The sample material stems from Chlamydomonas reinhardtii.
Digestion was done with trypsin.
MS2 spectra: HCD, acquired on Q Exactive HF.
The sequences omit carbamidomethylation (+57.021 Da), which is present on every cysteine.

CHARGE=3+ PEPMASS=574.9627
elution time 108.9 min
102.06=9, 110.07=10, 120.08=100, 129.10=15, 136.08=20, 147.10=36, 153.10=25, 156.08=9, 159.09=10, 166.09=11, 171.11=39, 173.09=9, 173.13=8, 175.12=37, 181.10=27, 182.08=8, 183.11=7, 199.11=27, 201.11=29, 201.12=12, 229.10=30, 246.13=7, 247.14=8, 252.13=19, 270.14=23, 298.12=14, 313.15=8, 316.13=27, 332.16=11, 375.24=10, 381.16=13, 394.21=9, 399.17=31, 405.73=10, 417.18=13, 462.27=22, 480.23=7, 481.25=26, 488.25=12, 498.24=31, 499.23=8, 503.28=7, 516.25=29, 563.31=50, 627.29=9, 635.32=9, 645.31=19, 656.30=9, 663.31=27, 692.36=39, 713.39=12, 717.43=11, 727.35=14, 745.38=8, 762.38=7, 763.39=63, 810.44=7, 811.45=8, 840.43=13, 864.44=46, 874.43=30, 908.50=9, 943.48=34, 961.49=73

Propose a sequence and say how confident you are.
PMSTVFVPTAETSSLR
Reliability: confident, 99%

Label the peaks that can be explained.
120.08	immonium F
961.49	y9
763.39	y7
563.31	y5
864.44	y8
692.36	y6
171.11	PT-CO internal
175.12	y1
943.48	y9-H2O
498.24	b5-H2O
399.17	b4-H2O
229.10	b2
516.25	b5
201.11	a2
316.13	b3
199.11	PT internal
181.10	PT-H2O internal
663.31	b6
481.25	y9²⁺
270.14	PTA internal
462.27	y4
645.31	b6-H2O
252.13	PTA-H2O internal
298.12	b3-H2O
417.18	b4
488.25	a5
201.12	TV internal
375.24	y3
102.06	immonium E
635.32	a6
173.09	TA internal
247.14	VF internal
173.13	TV-CO internal
745.38	y7-H2O
183.11	TV-H2O internal
762.38	b7

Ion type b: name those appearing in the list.
b2, b3, b4, b5, b6 and b7.

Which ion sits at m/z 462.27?
m/z 462.27 = y4; the last 4 residues (SSLR), charge 1+.

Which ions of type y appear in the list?
y1, y3, y4, y5, y6, y7, y8 and y9.